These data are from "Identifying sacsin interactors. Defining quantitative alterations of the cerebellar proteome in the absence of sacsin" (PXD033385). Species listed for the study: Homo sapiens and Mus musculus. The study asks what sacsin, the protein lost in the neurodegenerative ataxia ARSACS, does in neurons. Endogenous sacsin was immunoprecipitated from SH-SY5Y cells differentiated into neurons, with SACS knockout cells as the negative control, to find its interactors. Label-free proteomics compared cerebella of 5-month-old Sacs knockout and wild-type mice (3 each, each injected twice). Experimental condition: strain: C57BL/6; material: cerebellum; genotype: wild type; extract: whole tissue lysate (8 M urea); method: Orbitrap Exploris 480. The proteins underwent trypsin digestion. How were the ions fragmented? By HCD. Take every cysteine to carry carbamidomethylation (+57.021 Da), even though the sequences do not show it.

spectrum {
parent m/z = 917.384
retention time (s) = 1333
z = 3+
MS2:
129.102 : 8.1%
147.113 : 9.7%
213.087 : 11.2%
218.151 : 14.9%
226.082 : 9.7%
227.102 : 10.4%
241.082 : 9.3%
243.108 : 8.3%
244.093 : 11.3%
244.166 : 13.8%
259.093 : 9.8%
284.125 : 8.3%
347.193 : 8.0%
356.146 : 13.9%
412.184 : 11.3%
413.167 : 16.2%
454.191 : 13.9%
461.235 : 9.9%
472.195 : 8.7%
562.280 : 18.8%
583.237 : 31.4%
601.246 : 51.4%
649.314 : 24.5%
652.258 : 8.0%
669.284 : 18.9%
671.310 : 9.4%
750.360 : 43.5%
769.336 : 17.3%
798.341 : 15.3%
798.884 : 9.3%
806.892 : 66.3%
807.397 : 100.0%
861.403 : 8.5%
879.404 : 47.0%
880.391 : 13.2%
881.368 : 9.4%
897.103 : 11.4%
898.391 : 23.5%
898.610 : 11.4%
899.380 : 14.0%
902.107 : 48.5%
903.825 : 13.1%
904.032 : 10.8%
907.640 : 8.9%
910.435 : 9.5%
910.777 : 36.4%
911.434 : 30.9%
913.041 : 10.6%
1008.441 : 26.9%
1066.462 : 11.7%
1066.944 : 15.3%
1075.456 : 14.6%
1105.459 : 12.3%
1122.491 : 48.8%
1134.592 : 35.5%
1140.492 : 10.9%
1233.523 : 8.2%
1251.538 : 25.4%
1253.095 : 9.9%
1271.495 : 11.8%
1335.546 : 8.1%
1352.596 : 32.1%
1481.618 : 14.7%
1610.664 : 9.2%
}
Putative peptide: TSGPEEPAENQEETENEETSTNEAK
Confidence: 0.99
Molecular formula: C108H168N30O54 | Protein match: Endoplasmic reticulum junction formation protein lunapark (Lnpk, Q7TQ95) | Neutral mass: 2749.130 Da
Fragment assignments: y(1) (147.113) | y(2) (218.151) | y(3) (347.193) | y(4) (461.235) | y(5) (562.280) | y(6) (649.314) | y(7) (750.360) | y(8) (879.404) | y(9) (1008.441) | y(10) (1122.491) | y(11) (1251.538) | y(12) (1352.596) | y(13) (1481.618) | y(14) (1610.664) | y(19)++ (1075.456) | b(5) (472.195) | b(6) (601.246) | b(8) (769.336) | b(9) (898.391) | b(11) (1140.492) | y(1)-H2O (129.102) | y(8)-H2O (861.403) | y(10)-NH3 (1105.459) | y(11)-H2O (1233.523) | y(12)-NH3 (1335.546) | y(19)-H2O++ (1066.462) | y(19)-NH3++ (1066.944) | b(5)-H2O (454.191) | b(6)-H2O (583.237) | internal EN-H2O (226.082) | internal PE (227.102) | internal EE-H2O (241.082) | internal NQ (243.108) | internal EN (244.093) | internal EE (259.093) | internal GPE (284.125) | internal PEE (356.146) | internal PAEN (412.184) | internal GPEE (413.167) | internal PAENQE (669.284)